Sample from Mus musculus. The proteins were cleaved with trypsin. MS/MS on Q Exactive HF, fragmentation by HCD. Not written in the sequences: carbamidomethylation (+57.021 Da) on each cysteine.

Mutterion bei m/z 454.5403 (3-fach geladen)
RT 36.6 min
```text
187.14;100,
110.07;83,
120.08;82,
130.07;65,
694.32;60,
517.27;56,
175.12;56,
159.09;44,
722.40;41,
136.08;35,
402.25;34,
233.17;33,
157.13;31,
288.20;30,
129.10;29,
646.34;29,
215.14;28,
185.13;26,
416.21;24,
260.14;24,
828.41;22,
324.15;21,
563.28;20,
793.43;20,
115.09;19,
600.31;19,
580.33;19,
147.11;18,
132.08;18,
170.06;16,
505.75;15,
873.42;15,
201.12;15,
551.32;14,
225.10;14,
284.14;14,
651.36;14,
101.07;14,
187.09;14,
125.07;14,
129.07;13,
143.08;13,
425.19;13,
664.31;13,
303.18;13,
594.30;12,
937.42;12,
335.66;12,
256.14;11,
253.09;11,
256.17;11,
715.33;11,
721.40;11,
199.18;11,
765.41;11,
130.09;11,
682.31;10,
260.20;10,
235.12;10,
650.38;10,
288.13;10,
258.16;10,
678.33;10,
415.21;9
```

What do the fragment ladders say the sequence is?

Since the precursor at m/z 454.5403 has charge 3+, its neutral mass is 1360.599 Da.

y series, read from the C-terminus, starting from water plus a proton (19.018):
y1 175.12: +156.10 = R
y2 288.20: +113.08 = L/I
y3 402.25: +114.05 = N
y4 517.27: +115.02 = D
y5 664.31: +147.04 = M(+15.99)
y7 937.42: +273.11 = a gap that could be C(+57.02) + L/I, or S + W
Last y ion to MH+: 424.19 = residues not identified by this step

In the b series, reading runs from the N-terminus and begins at a proton (1.007):
b2 288.13: +287.12 = a gap that could be M + R, or T + W
b3 425.19: +137.06 = H

Result: <287.12>H<273.11>M[+15.9949]DNLR, incomplete where a mass is shown. Each L may be isoleucine.

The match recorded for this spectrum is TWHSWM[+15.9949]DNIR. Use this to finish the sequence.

TW accounts for the 287.12 gap (calc. 287.127).
SW accounts for the 273.11 gap (calc. 273.111).
Peptide mass: 1360.598 Da (calculated).

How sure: high
Identified fragments:
H immonium	110.07
y4	517.27
y1	175.12
W immonium	159.09
y3	402.25
y2	288.20
a2	260.14
y5-NH3(2+)	324.15
y5-CH4SO	600.31
y7-CH4SO	873.42
b3	425.19
y5	664.31
y7	937.42
b2	288.13